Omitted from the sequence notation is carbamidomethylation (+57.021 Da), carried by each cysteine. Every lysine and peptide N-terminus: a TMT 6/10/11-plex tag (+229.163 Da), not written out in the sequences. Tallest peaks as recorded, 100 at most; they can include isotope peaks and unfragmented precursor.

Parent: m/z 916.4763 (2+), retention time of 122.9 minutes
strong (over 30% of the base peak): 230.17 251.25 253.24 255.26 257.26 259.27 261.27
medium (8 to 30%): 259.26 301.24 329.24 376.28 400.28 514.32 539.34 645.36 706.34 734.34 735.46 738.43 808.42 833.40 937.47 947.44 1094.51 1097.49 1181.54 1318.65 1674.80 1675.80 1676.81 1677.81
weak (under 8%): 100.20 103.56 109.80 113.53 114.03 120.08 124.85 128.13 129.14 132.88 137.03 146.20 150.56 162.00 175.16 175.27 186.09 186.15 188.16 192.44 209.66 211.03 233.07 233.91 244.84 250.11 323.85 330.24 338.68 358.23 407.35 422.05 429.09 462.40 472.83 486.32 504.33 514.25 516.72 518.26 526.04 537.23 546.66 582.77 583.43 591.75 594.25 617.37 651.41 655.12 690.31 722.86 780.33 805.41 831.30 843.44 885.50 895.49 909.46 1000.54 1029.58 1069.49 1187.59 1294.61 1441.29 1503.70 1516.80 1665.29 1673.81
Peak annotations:
230.17 tag ion
937.47 b6
376.28 y1
329.24 b1
1097.49 b7
514.32 b3
735.46 y4
301.24 a1
539.34 y2
645.36 b4
400.28 b2
1318.65 y8
808.42 b5
1503.70 y10
617.37 a4
1187.59 y7
1069.49 a7
486.32 a3
129.14 reporter
895.49 y5
128.13 reporter
Suggested sequence: VANMYECPVYK
P(correct): 0.99
Calculated mass: 1830.9414 Da
Precursor mass error: -1.8 ppm
Intensity explained: 26%
From protein: Dynein heavy chain, axonemal (MGAL_10B085544, A0A8B6FT09)
Protein positions: 4589-4599
Precursor neutral mass: 1830.938 Da
Residues the ladder does not order: P8-V9

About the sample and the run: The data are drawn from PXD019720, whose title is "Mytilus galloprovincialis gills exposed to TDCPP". Sample origin: Mytilus galloprovincialis. Experimental condition: run type: fraction series; material: gills; mixed conditions: control, solvent control (acetone) and TDCPP 10 µg/L at 7 and 28 days; extract: high pH reversed-phase peptide fraction; fraction: fraction 5. The protease used was trypsin. Source instrument: LTQ Orbitrap Elite.